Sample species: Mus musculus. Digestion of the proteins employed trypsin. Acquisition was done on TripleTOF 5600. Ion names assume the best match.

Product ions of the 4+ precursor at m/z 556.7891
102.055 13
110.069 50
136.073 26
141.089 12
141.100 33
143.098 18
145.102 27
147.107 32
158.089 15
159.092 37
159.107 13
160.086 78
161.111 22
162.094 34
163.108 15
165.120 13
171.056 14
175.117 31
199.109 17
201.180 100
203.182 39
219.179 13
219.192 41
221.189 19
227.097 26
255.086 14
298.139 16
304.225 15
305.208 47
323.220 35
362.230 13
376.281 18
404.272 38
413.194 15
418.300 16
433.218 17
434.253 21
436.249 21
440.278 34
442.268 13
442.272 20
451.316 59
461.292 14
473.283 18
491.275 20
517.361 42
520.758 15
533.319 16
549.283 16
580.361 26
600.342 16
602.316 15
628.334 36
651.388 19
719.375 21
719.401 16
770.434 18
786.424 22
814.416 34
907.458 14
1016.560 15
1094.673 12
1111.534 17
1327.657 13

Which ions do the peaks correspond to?
451.316 y1 +K[+304.2054], 580.361 y2 +E, 651.388 y3 +A, 434.253 b1 +[+304.2054]-E, 491.275 b2 +G, 628.334 b3 +H, 814.416 b4 +W, 520.758 b6^2 +PE, 1111.534 b7 +A, 1327.657 b9-H2O, 600.342 a3, 298.139 internal PEA, 102.055 immonium E, 110.069 immonium H, 159.092 immonium W

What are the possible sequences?
#1 [+304.2054]-EGHWPEAFSEVAEK[+304.2054] (prob. 99%)